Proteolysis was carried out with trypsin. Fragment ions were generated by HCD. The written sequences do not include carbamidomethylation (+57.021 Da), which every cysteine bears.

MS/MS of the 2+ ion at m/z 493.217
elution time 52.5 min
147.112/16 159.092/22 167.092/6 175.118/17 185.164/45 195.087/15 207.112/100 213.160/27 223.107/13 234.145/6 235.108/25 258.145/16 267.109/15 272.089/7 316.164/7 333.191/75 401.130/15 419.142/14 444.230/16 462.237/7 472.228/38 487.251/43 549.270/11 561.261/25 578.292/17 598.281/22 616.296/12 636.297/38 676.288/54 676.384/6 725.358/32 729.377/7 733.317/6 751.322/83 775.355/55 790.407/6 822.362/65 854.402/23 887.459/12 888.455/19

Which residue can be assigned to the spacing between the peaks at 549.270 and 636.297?
The spacing of 87.027 matches serine (S), whose residue mass is 87.032.

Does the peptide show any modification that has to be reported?
Negative.

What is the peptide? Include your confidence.
- YADSSEWK - high

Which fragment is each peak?
| m/z | ion |
|---|---|
| 147.112 | y1 +K |
| 333.191 | y2 +W |
| 462.237 | y3 +E |
| 549.270 | y4 +S |
| 636.297 | y5 +S |
| 751.322 | y6 +D |
| 822.362 | y7 +A |
| 235.108 | b2 +YA |
| 316.164 | y2-NH3 |
| 444.230 | y3-H2O |
| 733.317 | y6-H2O |
| 207.112 | a2 |
| 419.142 | DSSE internal |
| 159.092 | W immonium |
Another precursor seems to contribute: SGLIEPQDK, charge 2, m/z 493.76; its peaks: b3 258.145, y4 487.251, y5 616.296, y6 729.377